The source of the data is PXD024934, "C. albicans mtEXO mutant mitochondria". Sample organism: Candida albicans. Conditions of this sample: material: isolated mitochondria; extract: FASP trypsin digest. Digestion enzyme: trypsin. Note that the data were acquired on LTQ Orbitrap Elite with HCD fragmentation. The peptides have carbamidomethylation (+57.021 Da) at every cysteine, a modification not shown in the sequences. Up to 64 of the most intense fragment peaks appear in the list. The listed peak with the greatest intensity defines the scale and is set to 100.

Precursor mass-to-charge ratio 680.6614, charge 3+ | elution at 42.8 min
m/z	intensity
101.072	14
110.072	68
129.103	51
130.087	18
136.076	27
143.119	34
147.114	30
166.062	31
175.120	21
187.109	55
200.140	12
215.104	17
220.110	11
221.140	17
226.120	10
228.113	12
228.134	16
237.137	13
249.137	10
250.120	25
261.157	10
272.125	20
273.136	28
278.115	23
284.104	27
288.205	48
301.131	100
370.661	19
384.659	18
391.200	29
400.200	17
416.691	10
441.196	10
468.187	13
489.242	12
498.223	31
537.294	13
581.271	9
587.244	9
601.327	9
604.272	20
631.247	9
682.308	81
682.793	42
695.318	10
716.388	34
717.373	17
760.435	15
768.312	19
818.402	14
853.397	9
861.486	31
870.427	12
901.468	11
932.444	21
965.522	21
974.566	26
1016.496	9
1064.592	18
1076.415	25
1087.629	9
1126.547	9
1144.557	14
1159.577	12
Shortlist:
1. YHSQDHININTIDNNNK (99%)
Modified residues: none; Theoretical neutral mass: 2038.9457 Da; Error: +8.2 ppm; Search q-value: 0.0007; Organism: Candida albicans; Measured neutral mass: 2038.962 Da; Residues whose order the peaks leave open: Y1-H2, S3-D5, T11-I12
Labelled peaks: 101.072 immonium Q, 110.072 immonium H, 129.103 y1-H2O, 130.087 y1-NH3, 136.076 immonium Y, 147.114 y1, 261.157 y2, 273.136 a2, 301.131 b2, 384.659 b6++, 441.196 b7++, 468.187 int. HSQD, 489.242 y4, 498.223 b8++, 587.244 y5-NH3, 604.272 y5, 631.247 b5, 768.312 b6, 818.402 y7, 870.427 y15++, 932.444 y8, 1159.577 y10